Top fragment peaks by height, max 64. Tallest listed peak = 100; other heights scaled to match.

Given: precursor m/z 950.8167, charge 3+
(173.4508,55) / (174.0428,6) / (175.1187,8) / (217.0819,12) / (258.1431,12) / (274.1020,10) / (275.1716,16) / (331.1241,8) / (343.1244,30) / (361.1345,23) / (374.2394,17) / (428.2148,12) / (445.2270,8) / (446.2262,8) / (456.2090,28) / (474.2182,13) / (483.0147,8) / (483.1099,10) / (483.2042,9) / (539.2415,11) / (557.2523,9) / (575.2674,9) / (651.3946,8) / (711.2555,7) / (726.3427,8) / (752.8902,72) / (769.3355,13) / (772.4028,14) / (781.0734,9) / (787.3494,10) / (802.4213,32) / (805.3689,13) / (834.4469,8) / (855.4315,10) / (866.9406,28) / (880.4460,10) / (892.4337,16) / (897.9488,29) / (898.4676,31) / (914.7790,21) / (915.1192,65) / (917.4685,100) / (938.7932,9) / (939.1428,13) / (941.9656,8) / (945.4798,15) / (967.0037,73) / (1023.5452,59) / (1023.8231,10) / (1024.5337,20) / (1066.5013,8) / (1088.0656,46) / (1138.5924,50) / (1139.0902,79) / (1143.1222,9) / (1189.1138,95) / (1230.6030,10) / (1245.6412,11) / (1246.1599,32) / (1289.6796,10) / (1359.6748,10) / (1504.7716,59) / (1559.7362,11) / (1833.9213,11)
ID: TDGSITTELVTEVPAQDTARDYIVQK
Est. probability: 99%
Mods: none
Formula: C122H200N32O46
Calculated monoisotopic mass: 2849.4294 Da
Precursor mass error: -0.4 ppm
Share of listed intensity explained: 62%
Backbone bonds with an ion: 14 of 25
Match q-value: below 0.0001
Organism: [Clostridium] asparagiforme
Precursor neutral mass: 2849.428 Da
Residues whose order the peaks leave open: T1-D2, P14-I23, Q25-K26
Ions assigned:
- y16(2+), 917.47
- y21(2+), 1189.11
- y20(2+) 13C, 1139.09
- y17(2+), 967.00
- y13(2+), 752.89
- y18(2+), 1023.55
- y13, 1504.77
- y20(2+), 1138.59
- y19(2+), 1088.07
- y14(2+), 802.42
- b4-18, 343.12
- b5-18, 456.21
- y15(2+), 866.94
- b4, 361.13
- y3, 374.24
- y2, 275.17
- b5, 474.22
- y2-17, 258.14
- b2, 217.08
- y16, 1833.92
- b3, 274.10
- b8-18, 787.35
- b6, 575.27
- b6-18, 557.25
- a5, 446.23
- internal ITTE, 445.23

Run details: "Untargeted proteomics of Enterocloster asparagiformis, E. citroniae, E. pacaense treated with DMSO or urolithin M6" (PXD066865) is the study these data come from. Sample details: material: cell lysate; treatment: vehicle (DMSO); time: 4 h. The protease used was trypsin. Note that the instrument was Orbitrap Fusion.